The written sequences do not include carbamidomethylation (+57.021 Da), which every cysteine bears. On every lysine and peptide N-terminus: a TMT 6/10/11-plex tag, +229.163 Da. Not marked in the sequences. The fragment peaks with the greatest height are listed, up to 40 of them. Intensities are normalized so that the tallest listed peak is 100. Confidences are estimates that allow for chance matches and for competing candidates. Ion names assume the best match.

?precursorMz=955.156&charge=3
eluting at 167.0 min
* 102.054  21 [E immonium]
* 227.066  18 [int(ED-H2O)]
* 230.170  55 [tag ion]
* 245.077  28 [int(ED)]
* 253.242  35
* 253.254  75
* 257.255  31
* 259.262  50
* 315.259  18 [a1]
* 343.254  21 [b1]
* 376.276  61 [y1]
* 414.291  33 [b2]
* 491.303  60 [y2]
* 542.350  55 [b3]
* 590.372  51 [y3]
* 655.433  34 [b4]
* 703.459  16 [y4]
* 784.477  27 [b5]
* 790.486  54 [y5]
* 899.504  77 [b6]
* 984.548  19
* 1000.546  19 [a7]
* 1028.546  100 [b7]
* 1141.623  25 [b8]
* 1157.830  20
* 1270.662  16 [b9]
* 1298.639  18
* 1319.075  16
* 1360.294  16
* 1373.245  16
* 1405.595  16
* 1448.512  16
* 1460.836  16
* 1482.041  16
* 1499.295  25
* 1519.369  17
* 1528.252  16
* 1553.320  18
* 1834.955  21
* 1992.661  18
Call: IAQLEDELEDEQTNSESLVDK 99%
Mods: only the fixed ones
Formula: C115[13C]8H201N27[15N]2O48

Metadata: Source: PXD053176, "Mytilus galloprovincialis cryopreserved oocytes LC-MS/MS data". Organism of origin: Mytilus galloprovincialis. Sample details: material: oocytes; multiplexed conditions: seawater control, DMSO 1.5 M, ethylene glycol 1.5 M, each cryoprotectant with flash freezing or monitored slow freezing; fraction: 1. Protein cleavage by trypsin. Instrument used: LTQ Orbitrap Elite.